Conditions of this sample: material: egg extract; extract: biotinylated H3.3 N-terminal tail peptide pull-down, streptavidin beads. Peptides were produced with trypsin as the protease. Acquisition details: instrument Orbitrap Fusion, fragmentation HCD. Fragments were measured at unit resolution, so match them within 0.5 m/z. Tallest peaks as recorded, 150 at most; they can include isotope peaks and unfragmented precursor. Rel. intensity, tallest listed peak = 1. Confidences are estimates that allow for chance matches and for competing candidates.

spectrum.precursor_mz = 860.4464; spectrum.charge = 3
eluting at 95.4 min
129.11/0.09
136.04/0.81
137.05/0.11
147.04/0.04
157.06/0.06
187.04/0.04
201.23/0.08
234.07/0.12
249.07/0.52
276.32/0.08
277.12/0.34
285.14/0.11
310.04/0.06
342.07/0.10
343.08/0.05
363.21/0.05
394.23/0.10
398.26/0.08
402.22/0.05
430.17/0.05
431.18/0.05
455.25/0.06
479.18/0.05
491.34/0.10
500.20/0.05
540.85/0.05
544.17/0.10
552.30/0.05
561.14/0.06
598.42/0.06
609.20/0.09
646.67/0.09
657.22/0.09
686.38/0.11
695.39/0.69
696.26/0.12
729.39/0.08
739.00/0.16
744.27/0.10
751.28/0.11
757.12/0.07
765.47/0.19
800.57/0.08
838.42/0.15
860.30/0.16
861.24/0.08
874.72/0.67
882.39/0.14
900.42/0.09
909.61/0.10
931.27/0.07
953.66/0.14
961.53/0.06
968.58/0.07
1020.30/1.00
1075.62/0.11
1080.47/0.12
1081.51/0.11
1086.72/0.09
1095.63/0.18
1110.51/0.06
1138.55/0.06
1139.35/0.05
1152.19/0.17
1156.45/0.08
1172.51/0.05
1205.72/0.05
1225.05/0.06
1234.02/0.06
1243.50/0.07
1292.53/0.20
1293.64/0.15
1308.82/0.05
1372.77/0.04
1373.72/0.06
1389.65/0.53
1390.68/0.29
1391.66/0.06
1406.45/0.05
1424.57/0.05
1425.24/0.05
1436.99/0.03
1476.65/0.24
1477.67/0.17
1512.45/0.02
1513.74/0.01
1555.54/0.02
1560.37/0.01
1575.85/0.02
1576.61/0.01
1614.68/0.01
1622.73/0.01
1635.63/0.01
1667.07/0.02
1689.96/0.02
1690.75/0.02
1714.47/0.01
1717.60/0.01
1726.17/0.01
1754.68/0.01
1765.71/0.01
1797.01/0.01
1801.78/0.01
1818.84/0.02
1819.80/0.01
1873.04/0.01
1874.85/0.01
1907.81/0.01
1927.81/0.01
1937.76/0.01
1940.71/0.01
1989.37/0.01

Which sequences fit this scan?
LYIGNLSENVSPPDLESLFKESK
Confidence: 0.99

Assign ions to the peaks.
129.11 [y1-18], 136.04 [Y immonium], 147.04 [y1], 234.07 [y2], 249.07 [a2], 277.12 [b2], 363.21 [y3], 491.34 [y4], 540.85 [y9^2+], 544.17 [b5-17], 561.14 [b5], 598.42 [y10^2+], 646.67 [y11^2+], 657.22 [b6-17], 686.38 [y12-18^2+], 695.39 [y12^2+], 739.00 [y13^2+], 744.27 [b7-17], 751.28 [y6], 838.42 [y7], 953.66 [y17^2+], 1080.47 [y9], 1095.63 [y20^2+], 1152.19 [y21^2+], 1172.51 [b11-18], 1234.02 [y22^2+], 1292.53 [y11], 1293.64 [y11 iso1], 1389.65 [y12], 1390.68 [y12 iso1], 1476.65 [y13], 1477.67 [y13 iso1], 1575.85 [y14], 1818.84 [y16], 1819.80 [y16 iso1]

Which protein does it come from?
Insulin-like growth factor 2 mRNA-binding protein 3-B (igf2bp3-b, O57526), residues 4 to 26; it is shared, with other genes numbering 1.

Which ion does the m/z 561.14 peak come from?
The peak at m/z 561.14 is b5: the first 5 residues (LYIGN), charge 1+.

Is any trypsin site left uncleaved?
Cleavage did not occur after K20; the total is 1.